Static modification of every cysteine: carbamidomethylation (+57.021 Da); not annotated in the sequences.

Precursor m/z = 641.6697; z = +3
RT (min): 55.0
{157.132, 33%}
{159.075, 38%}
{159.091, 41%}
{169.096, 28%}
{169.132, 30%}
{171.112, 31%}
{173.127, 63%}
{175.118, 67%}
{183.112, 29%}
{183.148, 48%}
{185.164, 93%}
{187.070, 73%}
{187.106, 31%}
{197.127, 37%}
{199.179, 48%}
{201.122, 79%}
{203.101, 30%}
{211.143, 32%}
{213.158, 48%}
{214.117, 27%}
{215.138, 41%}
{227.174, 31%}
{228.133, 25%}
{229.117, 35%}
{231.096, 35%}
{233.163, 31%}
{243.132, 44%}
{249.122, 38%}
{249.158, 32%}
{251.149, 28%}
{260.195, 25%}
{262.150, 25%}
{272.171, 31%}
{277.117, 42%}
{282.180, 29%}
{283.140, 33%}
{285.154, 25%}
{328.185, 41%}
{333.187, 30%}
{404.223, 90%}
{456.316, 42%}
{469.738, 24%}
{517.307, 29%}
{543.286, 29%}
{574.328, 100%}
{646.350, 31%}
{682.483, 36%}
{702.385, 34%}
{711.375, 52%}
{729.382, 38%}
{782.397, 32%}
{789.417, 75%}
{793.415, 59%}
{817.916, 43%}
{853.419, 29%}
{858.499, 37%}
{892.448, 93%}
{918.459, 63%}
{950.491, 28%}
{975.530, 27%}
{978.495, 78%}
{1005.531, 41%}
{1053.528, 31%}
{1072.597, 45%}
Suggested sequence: no peptide assigned

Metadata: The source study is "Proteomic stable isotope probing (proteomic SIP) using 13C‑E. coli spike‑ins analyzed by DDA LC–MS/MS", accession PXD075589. Proteins were cut into peptides with trypsin. Note that the data were acquired on Orbitrap Fusion with HCD fragmentation.